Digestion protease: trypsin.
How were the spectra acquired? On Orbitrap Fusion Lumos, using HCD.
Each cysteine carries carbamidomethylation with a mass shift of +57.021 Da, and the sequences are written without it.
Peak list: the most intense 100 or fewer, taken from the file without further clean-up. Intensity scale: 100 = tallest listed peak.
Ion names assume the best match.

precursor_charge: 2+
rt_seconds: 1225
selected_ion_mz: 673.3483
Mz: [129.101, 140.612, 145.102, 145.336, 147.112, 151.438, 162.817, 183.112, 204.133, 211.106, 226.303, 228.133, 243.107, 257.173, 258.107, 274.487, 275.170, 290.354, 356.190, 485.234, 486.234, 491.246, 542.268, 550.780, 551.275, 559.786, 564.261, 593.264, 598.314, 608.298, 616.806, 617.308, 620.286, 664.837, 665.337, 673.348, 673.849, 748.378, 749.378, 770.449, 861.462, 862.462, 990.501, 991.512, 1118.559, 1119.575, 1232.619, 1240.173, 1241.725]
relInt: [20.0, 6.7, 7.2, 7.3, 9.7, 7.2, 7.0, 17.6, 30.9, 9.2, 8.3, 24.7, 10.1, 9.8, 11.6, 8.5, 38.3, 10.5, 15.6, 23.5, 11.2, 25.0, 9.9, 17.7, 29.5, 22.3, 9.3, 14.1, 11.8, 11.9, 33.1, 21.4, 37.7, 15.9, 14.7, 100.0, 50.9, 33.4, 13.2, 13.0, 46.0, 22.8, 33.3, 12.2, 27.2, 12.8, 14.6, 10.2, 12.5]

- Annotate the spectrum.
  y1 +K	147.112
y2 +G	204.133
y3 +A	275.170
y5 +SE	491.246
y6 +E	620.286
y7 +K	748.378
y8 +I	861.462
y9 +E	990.501
y10 +Q	1118.559
y10++	559.786
y11 +N	1232.619
y11++	616.806
b2 +LN	228.133
b3 +Q	356.190
b4 +E	485.234
b5 +I	598.314
y1-H2O	129.101
y10-H2O++	550.780
y10-NH3++	551.275
y11-NH3++	608.298
b2-NH3	211.106
precursor-NH3++	664.837
precursor++	673.348
NQ internal	243.107
QE internal	258.107
b4 M+1	486.234
y11++ M+1	617.308
precursor-NH3++ M+1	665.337
precursor++ M+1	673.849
y7 M+1	749.378
y8 M+1	862.462
y9 M+1	991.512

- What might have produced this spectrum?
  1) LNQEIKESEAGK (prob. 99%)

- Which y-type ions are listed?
  y1, y2, y3, y5, y6, y7, y8, y9, y10 and y11.